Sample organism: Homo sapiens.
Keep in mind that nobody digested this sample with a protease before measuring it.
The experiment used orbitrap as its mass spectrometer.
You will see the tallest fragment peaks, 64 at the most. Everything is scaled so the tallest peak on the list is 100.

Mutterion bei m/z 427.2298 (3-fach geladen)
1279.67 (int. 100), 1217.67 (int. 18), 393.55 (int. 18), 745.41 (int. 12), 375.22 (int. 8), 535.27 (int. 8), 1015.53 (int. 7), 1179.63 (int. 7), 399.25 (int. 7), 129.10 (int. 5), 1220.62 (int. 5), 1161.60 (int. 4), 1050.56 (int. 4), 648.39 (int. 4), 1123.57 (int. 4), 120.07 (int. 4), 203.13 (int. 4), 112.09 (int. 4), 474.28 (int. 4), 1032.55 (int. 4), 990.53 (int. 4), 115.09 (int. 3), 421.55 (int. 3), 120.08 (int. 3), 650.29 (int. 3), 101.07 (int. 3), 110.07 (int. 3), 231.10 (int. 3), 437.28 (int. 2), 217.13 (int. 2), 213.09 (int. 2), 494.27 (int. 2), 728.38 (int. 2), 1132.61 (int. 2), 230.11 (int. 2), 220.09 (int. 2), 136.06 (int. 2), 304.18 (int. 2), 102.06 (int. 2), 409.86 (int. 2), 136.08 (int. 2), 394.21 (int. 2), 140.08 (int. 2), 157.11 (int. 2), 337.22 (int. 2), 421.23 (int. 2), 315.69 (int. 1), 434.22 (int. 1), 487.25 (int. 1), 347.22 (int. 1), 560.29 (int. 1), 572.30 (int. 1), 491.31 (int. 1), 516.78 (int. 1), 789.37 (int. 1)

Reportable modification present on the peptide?
No modifications to list.

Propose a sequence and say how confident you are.
#1 RFAVRDMRQT (secure, 99%)

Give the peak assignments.
101.07 = Imm-Q | 102.06 = y1-H2O | 112.09 = Imm-R-NH3 | 120.07 = y1 | 120.08 = Imm-F | 230.11 = y2-H2O | 231.10 = y2-NH3 | 304.18 = b2 | 315.69 = b5++ | 347.22 = a3 | 375.22 = b3 | 421.23 = parent-H2O+++ | 421.55 = parent-NH3+++ | 474.28 = b4 | 516.78 = b8++ | 535.27 = y4 | 572.30 = b9-NH3++ | 650.29 = y5 | 728.38 = b6-NH3 | 745.41 = b6 | 789.37 = y6-NH3 | 1015.53 = b8-NH3 | 1032.55 = b8 | 1123.57 = y9 | 1279.67 = parent

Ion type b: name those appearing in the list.
b2, b3, b4, b5, b6 and b8.

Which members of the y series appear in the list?
y1, y4, y5 and y9.

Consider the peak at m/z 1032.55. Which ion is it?
The peak at m/z 1032.55 comes from b8, that is, the first 8 residues (RFAVRDMR), charge 1+.